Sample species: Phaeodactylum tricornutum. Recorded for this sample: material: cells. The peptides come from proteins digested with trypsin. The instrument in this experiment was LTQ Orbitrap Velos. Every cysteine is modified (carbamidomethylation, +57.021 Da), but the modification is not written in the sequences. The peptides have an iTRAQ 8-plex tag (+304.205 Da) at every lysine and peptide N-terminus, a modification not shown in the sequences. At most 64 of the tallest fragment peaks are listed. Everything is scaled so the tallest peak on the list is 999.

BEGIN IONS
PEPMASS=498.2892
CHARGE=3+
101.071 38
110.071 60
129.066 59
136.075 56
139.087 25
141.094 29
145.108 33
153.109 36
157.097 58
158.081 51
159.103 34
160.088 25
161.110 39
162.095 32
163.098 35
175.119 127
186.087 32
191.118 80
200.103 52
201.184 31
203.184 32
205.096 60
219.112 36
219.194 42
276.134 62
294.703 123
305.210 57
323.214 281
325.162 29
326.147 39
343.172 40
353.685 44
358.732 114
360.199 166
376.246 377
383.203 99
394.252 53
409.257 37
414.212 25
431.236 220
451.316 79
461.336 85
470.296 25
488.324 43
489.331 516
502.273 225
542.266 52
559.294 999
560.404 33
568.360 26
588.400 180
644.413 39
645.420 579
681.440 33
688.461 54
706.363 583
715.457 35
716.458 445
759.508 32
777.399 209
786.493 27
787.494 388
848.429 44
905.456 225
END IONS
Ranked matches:
  ALVGAAFGAAGQR	near certain
Error: -0.5 ppm; Cleavages seen: 11 of 12; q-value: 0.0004; Source protein: methylmalonate-semialdehyde dehydrogenase (CoA acylating) (PTTT1_LOCUS16600, A0A8J9S4K0); Position in protein: 307-319; Measured neutral mass: 1491.846 Da
Fragment ions: 101.071 (imm(Q)), 129.066 (internal-GA), 157.097 (internal-VG), 175.119 (y1), 186.087 (internal-GQ), 191.118 (internal-AF-CO), 200.103 (internal-GAA), 205.096 (internal-FG), 219.112 (internal-AF), 276.134 (internal-AFG), 305.210 (cleaved tag), 343.172 (y3-NH3), 353.685 (y7 2+), 360.199 (y3), 376.246 (b1), 414.212 (y4-NH3), 431.236 (y4), 461.336 (a2), 489.331 (b2), 502.273 (y5), 542.266 (y6-NH3), 559.294 (y6), 560.404 (a3), 588.400 (b3), 645.420 (b4), 688.461 (a5), 706.363 (y7), 716.458 (b5), 777.399 (y8), 787.494 (b6), 848.429 (y9), 905.456 (y10)